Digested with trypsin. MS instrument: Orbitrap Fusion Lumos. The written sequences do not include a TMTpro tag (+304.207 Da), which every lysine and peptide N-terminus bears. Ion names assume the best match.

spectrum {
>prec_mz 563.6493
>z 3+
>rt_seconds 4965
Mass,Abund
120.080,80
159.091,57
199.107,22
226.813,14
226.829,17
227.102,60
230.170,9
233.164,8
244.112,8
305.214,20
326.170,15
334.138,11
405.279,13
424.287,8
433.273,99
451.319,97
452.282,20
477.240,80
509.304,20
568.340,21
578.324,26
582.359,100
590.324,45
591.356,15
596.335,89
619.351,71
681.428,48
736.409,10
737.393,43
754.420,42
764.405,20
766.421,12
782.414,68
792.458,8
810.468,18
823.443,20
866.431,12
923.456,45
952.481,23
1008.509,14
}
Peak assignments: 451.319 -> y1, 582.359 -> y2, 681.428 -> y3, 810.468 -> y4, 452.282 -> b1, 509.304 -> b2, 596.335 -> b3, 782.414 -> b4, 1008.509 -> b6, 792.458 -> y4-H2O, 578.324 -> b3-H2O, 764.405 -> b4-H2O, 424.287 -> a1, 568.340 -> a3, 754.420 -> a4, 199.107 -> int PE-CO, 227.102 -> int PE, 326.170 -> int PEV, 120.080 -> imm. F, 159.091 -> imm. W, 305.214 -> tag ion
Putative peptide: FGSWPEVMK
Certainty: secure, 99%
Modified residues: only the fixed ones
Error: +0.5 ppm
Share of listed intensity explained: 61%
Bond coverage: 8 of 8
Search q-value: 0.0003
Probably mixed in: QWFGEFISQSR/3 at m/z 563.63, with 477.240 -> y4, 590.324 -> y5, 619.351 -> b2, 737.393 -> y6, 766.421 -> b3, 823.443 -> b4, 866.431 -> y7, 923.456 -> y8, 952.481 -> b5